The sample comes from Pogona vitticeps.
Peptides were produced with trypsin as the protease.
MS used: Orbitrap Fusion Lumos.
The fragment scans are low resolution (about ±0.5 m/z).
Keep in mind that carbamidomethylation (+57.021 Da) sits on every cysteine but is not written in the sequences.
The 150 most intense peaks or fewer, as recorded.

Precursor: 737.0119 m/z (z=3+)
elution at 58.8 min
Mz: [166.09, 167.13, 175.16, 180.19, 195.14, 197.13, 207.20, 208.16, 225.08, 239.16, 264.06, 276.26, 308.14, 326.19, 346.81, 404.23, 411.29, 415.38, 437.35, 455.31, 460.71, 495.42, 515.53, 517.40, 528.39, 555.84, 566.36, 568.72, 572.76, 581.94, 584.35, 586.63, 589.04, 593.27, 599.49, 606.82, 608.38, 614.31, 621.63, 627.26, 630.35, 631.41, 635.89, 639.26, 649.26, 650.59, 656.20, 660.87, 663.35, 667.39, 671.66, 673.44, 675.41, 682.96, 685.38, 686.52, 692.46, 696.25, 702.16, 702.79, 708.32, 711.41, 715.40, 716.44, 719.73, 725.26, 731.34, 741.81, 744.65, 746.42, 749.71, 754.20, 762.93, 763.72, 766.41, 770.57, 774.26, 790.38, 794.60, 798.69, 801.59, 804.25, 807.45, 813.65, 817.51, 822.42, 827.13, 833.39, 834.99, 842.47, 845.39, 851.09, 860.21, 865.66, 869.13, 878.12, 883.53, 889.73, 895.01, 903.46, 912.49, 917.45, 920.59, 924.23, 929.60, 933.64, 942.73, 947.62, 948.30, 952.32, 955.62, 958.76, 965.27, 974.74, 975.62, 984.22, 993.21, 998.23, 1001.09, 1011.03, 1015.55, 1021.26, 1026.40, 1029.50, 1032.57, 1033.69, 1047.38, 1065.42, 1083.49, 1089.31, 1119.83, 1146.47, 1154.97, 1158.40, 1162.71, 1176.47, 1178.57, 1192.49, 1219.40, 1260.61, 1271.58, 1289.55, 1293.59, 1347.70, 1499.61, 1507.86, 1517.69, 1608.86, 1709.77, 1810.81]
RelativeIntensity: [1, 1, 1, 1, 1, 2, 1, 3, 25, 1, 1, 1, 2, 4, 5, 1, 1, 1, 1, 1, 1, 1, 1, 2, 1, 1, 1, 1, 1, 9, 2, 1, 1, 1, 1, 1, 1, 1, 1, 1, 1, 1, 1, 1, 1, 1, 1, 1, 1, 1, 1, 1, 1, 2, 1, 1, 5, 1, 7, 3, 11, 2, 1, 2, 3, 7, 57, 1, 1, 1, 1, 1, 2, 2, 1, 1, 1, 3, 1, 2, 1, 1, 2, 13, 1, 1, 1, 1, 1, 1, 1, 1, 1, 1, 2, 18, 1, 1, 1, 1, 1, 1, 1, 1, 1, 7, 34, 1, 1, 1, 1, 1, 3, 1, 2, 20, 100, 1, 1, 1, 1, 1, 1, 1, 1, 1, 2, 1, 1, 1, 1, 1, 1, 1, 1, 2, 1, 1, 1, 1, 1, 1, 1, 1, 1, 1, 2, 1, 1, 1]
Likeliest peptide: SHTEETCSDELIDFLRTR
ID confidence: 0.99
Could also be: -
Chemical formula: C91H145N27O35S; Calculated monoisotopic mass: 2208.0117 Da; Precursor error: +1.0 ppm; Bond coverage: 11 of 17; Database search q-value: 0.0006; Protein match: Cytochrome b-c1 complex subunit 6 (UQCRH, A0ABM5G7Q4); Residues: 58-75; Residues whose order the peaks leave open: S8-D9, F14-R18
Ion assignments:
m/z 692.46: y5
m/z 346.81: y5^2
m/z 807.45: y6
m/z 581.94: y9^2
m/z 682.96: y11^2
m/z 762.93: y12^2
m/z 813.65: y13^2
m/z 878.12: y14^2
m/z 942.73: y15^2
m/z 993.21: y16^2
m/z 708.32: y17^3
m/z 225.08: b2
m/z 326.19: b3
m/z 584.35: b5
m/z 1047.38: b9
m/z 1176.47: b10
m/z 790.38: y6-NH3
m/z 933.64: y15-H2O^2
m/z 984.22: y16-H2O^2
m/z 197.13: a2
m/z 731.34: p-H2O^3